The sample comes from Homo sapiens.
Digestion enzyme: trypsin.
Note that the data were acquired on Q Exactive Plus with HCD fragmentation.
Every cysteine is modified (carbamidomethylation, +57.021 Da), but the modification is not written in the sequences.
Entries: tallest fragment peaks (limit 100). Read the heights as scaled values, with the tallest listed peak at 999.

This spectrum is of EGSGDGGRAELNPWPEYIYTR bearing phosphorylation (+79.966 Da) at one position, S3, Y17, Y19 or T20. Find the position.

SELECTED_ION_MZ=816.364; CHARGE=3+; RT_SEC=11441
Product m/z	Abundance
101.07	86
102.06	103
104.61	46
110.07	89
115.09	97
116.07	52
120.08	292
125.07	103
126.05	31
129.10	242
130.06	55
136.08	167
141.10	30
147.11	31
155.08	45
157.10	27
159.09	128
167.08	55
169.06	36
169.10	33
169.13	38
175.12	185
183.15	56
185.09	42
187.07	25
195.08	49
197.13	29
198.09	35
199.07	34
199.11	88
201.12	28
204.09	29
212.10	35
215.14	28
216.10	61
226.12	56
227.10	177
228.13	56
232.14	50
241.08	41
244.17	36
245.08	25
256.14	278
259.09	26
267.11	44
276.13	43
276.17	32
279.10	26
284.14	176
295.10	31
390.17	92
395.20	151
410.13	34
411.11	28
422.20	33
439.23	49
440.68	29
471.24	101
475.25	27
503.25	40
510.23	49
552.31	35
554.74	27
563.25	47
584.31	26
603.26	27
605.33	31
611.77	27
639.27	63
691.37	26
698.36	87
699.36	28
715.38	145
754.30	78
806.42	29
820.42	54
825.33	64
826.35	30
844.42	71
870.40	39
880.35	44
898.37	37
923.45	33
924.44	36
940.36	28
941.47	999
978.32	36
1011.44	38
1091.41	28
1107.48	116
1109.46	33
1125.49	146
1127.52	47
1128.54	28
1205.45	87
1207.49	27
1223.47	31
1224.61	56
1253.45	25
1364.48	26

The site is S3: EGS[Phospho]GDGGRAELNPWPEYIYTR. Supporting ion data: y7++ at 471.24, y5+ at 715.38 and y7+ at 941.47. Fit: S3, not Y17. There is a fit between y7++ at 471.24, y5+ at 715.38 and y7+ at 941.47 and S3, and none between y7++ at 471.24, y5+ at 715.38 and y7+ at 941.47 and Y19. Putting the modification on S3 matches y7++ at 471.24, y5+ at 715.38 and y7+ at 941.47; putting it on T20 does not.

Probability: 99%
Peak assignments: a1+ at 102.06, imm Y at 136.08, imm W at 159.09, b2-H2O+ at 169.06, y1+ at 175.12, b2+ at 187.07, y2+ at 276.17, internal-PEY at 390.17, y3-NH3+ at 422.20, y3+ at 439.23, y7++ at 471.24, internal-PEYI at 503.25, internal-PWPE at 510.23, y4+ at 552.31, b12-H3PO4++ at 563.25, b13-H3PO4++ at 611.77, y5+ at 715.38, y6+ at 844.42, b10-H3PO4+ at 898.37, y7-NH3+ at 924.44, y7+ at 941.47, b11-H3PO4+ at 1011.44, b11-H2O+ at 1091.41, b12-H3PO4+ at 1125.49, b12-H2O+ at 1205.45, b12+ at 1223.47, y9+ at 1224.61